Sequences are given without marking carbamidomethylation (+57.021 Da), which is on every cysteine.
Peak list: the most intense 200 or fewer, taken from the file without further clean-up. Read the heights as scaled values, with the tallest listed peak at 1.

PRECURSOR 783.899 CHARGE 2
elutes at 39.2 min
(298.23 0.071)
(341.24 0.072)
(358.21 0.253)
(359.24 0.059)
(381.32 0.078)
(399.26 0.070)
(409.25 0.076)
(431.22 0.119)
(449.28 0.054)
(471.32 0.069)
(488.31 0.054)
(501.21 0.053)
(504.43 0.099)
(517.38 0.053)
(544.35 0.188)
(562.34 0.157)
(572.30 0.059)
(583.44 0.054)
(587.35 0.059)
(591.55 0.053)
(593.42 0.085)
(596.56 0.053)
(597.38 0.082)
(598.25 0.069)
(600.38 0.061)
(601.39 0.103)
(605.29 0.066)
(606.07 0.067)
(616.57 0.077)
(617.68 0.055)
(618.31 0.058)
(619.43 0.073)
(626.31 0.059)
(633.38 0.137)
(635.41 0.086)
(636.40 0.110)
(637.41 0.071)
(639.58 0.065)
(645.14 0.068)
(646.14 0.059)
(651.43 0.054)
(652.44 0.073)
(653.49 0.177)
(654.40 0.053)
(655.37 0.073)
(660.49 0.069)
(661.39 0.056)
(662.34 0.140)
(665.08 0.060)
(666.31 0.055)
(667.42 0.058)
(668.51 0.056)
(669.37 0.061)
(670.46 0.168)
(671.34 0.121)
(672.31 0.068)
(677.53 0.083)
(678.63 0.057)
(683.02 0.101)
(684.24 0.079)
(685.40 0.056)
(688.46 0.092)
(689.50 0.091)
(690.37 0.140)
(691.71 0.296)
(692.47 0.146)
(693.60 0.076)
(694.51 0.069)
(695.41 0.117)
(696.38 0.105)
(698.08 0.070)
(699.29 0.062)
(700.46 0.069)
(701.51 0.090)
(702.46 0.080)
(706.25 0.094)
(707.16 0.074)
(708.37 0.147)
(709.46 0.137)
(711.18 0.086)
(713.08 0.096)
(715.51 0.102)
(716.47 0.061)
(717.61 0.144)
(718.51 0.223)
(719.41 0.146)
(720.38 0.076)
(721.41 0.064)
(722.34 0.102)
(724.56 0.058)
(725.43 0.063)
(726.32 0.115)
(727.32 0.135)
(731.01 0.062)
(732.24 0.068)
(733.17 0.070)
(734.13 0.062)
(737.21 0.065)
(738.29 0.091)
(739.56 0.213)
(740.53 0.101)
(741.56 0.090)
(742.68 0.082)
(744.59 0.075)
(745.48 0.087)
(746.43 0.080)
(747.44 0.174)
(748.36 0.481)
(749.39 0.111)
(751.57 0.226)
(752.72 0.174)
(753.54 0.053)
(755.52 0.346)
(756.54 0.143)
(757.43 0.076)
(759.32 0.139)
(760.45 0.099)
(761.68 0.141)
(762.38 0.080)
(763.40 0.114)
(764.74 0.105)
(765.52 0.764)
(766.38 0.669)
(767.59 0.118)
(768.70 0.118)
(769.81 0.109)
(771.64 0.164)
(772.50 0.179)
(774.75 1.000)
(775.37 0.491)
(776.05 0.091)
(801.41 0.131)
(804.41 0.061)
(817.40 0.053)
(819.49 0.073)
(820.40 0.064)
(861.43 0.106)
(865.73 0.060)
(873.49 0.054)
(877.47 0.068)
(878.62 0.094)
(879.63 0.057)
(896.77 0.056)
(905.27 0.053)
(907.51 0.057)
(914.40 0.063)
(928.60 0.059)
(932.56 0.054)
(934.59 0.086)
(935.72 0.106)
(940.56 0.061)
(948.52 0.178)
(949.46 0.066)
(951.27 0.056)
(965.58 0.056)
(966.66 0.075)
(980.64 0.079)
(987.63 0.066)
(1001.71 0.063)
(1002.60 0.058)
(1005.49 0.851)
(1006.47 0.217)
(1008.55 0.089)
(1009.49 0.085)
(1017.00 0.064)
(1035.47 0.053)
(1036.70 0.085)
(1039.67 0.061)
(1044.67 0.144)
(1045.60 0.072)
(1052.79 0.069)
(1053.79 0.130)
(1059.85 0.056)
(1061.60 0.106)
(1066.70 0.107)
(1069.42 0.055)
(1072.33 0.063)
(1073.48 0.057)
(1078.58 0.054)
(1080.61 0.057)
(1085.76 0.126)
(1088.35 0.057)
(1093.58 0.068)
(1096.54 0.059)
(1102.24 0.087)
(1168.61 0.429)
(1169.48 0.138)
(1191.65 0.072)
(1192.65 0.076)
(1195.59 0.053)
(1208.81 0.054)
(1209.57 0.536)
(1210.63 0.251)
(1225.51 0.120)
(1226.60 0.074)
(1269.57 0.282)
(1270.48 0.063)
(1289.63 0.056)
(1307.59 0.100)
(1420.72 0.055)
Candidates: {"LALTYGSLDEEDLK": "99%"}
Modifications: none; Theoretical neutral mass: 1565.7825 Da; Cleavages seen: 11 of 13; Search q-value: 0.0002; Peptide ends: one end was not made by the enzyme; Stretches of unproven order: L1-L3
Peaks accounted for: b3 at 298.23; y3-NH3 at 358.21; y3-NH3 isotope at 359.24; b4-H2O at 381.32; b4 at 399.26; y7++ at 431.22; y4 at 504.43; b5-H2O at 544.35; b5 at 562.34; b6-H2O at 601.39; b6 at 619.43; y5 at 633.38; y11++ at 635.41; b7-H2O at 688.46; y6 at 748.36; y6 isotope at 749.39; parent-H2O++ at 774.75; b8-H2O at 801.41; b8 at 819.49; y7 at 861.43; b9 at 934.59; y8 at 948.52; y8 isotope at 949.46; y9 at 1005.49; y9 isotope at 1006.47; y10 at 1168.61; y10 isotope at 1169.48; b11 at 1192.65; y11 at 1269.57; y11 isotope at 1270.48; b12-H2O at 1289.63; b12 at 1307.59; b13 at 1420.72

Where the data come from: The sample: run type: standard; material: synthetic tryptic peptide pool. The instrument was Orbitrap Fusion ETD, and the fragmentation method was CID. MS2 resolution: low (0.5 m/z tolerance). Source: synthetic peptides.